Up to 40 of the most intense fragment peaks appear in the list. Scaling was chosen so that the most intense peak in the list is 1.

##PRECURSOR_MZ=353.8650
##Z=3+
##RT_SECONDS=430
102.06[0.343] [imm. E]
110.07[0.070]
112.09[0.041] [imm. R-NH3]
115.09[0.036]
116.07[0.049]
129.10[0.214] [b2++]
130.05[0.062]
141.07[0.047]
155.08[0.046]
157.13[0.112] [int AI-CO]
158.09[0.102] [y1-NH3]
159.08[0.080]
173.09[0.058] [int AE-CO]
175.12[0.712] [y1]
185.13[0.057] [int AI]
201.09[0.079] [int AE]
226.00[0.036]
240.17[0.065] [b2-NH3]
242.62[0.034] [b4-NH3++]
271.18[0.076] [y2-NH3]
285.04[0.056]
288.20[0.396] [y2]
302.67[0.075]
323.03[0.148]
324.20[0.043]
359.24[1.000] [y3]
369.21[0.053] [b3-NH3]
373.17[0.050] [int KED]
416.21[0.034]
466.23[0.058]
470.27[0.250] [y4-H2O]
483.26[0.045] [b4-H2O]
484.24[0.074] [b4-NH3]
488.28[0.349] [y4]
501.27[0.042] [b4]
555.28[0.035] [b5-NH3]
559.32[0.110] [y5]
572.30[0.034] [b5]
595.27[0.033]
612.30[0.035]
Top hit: KKEDAEAIR, very high
PTMs: none; Theoretical neutral mass: 1058.5720 Da; Error: +1.1 ppm; Matched intensity: 83%; Cleavages seen: 6 of 8; Residues the ladder does not order: E3-D4

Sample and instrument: Sample details: organism: mouse gut metagenome; material: faeces. Protease for the digest: trypsin. Acquired on Q Exactive HF with HCD.